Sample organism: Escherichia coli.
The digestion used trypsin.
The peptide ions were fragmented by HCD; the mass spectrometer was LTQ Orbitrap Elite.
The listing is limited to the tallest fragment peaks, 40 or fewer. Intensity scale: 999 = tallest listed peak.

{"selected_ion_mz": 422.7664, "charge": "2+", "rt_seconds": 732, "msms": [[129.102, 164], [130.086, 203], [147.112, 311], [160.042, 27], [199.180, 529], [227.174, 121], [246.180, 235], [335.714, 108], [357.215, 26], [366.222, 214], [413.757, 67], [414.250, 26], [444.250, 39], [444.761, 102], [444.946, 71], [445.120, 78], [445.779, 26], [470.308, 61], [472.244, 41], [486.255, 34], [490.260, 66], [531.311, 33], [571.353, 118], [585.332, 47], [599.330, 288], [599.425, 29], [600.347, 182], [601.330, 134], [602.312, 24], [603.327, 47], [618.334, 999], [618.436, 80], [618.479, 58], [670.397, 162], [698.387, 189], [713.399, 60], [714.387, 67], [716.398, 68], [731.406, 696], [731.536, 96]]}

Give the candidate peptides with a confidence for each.
#1 LLSREVK - very strong

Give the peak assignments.
129.102 y1-H2O, 130.086 y1-NH3, 147.112 y1, 199.180 a2, 227.174 b2, 246.180 y2, 357.215 y3-H2O, 366.222 y6^2, 413.757 precursor-H2O^2, 414.250 precursor-NH3^2, 470.308 b4, 472.244 internal SREV, 531.311 y4, 600.347 y5-H2O, 601.330 y5-NH3

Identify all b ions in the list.
b2 and b4.

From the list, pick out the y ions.
y1, y2, y4 and y6.

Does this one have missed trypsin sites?
1, located after R4.